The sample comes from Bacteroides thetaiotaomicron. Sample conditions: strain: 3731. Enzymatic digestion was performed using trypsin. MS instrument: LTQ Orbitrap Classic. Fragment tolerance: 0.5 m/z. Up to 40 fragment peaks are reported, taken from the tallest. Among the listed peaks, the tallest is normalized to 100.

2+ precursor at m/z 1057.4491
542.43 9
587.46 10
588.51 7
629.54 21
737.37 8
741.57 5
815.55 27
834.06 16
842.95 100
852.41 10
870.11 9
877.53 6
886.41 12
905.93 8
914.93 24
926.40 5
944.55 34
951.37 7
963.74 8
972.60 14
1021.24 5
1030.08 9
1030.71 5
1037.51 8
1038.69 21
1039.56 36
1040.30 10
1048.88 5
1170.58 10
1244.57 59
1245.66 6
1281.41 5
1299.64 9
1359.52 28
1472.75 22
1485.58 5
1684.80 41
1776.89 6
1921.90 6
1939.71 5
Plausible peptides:
1. GIDGSPDLDGQDEGESGFYR, probability 99%
Molecular formula: C88H128N24O37 | Error: -1.7 ppm | Bonds covered: 13 of 19 | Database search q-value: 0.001 | Organism: Bacteroides thetaiotaomicron | Order not shown by the fragments: G1-I2, P6-D7, G10-D12, G14-E15, G17-F18
Ion assignments:
- 842.95: y(15)^2+
- 1244.57: y(11)
- 1684.80: y(15)
- 944.55: y(8)
- 1359.52: y(12)
- 815.55: y(7)
- 914.93: y(17)^2+
- 1472.75: y(13)
- 629.54: y(5)
- 834.06: y(15)-H2O^2+
- 972.60: y(18)^2+
- 886.41: y(16)^2+
- 1170.58: b(12)
- 852.41: b(9)-H2O
- 1299.64: b(13)
- 542.43: y(4)
- 905.93: y(17)-H2O^2+
- 963.74: y(18)-H2O^2+
- 1037.51: b(11)-H2O
- 877.53: y(16)-H2O^2+
- 1921.90: b(19)-H2O
- 1245.66: y(11) M+1
- 1776.89: b(18)
- 1485.58: b(15)
- 741.57: y(6)-NH3
- 926.40: y(8)-H2O
- 1939.71: b(19)